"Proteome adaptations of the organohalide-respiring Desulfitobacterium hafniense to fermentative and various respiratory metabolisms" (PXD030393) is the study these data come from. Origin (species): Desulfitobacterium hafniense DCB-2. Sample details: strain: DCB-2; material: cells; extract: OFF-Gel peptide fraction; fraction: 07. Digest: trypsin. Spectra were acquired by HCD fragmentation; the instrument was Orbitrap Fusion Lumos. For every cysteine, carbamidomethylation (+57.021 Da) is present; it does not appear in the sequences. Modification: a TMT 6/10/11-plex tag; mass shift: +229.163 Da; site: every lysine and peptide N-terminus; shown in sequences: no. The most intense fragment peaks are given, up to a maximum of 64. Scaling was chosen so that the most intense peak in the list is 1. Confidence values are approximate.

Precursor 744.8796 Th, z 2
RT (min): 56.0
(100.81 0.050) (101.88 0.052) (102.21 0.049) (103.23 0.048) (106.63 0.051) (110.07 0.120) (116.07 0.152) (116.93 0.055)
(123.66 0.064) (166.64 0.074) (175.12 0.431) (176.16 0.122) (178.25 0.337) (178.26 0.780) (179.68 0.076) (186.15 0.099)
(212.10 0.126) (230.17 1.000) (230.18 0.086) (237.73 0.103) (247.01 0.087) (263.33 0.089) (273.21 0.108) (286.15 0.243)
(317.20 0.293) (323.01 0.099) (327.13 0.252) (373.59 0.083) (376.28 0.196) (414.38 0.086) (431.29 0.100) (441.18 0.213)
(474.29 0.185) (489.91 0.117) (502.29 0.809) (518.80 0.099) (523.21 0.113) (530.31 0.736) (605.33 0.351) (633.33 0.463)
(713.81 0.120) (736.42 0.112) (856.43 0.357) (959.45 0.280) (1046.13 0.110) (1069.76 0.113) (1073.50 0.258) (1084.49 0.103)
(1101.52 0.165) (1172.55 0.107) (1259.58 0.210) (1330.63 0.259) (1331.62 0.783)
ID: SANMPNDNIQR
Est. probability: 99%
Modified residues: only the fixed ones | Chemical formula: C57[13C]4H102N19[15N]O21S | Theoretical neutral mass: 1487.7354 Da | Precursor error: +6.2 ppm | Share of listed intensity explained: 54% | Bond coverage: 7 of 10 | From protein: Probable transcriptional regulatory protein Dhaf_3629 (Dhaf_3629, B8FQV9) | Residues: 58-68 | Order not shown by the fragments: P5-D7, I9-Q10
Peak identities: 175.12 y1; 230.17 whole tag; 286.15 y2-NH3; 317.20 b1; 327.13 int PND; 441.18 int PNDN; 474.29 a3; 502.29 b3; 530.31 y4; 605.33 a4; 633.33 b4; 856.43 y7; 959.45 b7; 1073.50 b8; 1084.49 y9-NH3; 1101.52 y9; 1172.55 y10